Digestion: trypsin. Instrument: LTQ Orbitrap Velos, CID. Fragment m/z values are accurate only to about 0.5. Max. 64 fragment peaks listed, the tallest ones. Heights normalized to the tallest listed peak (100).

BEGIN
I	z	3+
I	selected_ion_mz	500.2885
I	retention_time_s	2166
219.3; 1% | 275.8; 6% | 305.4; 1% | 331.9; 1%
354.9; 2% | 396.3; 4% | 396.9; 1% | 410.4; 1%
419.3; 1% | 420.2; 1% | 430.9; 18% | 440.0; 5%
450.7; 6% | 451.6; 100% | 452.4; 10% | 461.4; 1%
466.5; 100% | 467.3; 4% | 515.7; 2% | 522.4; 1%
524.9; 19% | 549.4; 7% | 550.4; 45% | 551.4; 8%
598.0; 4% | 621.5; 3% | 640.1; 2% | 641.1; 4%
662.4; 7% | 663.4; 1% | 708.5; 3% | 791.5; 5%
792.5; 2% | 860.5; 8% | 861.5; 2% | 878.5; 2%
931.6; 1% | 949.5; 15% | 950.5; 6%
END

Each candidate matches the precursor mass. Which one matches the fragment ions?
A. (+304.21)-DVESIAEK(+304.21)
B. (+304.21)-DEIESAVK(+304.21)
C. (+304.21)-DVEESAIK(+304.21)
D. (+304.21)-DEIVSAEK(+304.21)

Best fit: B
Totals of matched b and y ions: 2 for A, 13 for B, 2 for C and 6 for D.

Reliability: very high, 99%
Annotation:
275.8 y2 2+
354.9 y4 2+
396.3 b4 2+
430.9 b5-H2O 2+
440.0 b5 2+
451.6 y1
452.4 y1 13C
466.5 b6-H2O 2+
524.9 b7 2+
549.4 b2
550.4 y2
551.4 y2 13C
621.5 y3
662.4 b3
663.4 b3 13C
708.5 y4
791.5 b4
792.5 b4 13C
860.5 b5-H2O
861.5 b5-H2O 13C
878.5 b5
949.5 b6